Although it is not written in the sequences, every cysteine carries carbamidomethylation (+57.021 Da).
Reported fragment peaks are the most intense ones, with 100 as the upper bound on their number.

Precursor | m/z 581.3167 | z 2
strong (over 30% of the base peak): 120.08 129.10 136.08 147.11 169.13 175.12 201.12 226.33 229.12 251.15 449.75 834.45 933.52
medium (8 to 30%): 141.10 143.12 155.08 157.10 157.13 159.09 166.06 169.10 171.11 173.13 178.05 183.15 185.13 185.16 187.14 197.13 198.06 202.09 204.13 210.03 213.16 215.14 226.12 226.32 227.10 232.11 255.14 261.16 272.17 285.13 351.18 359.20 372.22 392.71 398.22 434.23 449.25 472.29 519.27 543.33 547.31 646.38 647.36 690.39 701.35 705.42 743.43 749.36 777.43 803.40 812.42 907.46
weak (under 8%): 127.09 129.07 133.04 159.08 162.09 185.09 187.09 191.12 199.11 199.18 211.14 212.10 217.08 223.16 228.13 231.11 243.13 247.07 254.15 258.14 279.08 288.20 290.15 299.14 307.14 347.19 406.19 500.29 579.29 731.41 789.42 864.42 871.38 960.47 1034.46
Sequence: DLVGSFALSPR (near certain, 99%)
Molecular formula: C52H84N14O16
Calculated mass: 1160.6190 Da
Explained intensity: 30%
Bond coverage: 9 of 10
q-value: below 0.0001
Neutral mass: 1160.619 Da
Assigned peaks:
ion	m/z
a2	201.12
y8	834.45
immonium F	120.08
b2	229.12
y1	175.12
y9	933.52
y7	777.43
y5	543.33
y3	359.20
y6	690.39
y4	472.29
y2-17	255.14
y2	272.17

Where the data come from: The sample derives from Rattus norvegicus. Sample details: strain: Brown Norway; material: visual cortex. Proteins were proteolysed with trypsin. Data were collected on Orbitrap Exploris 480.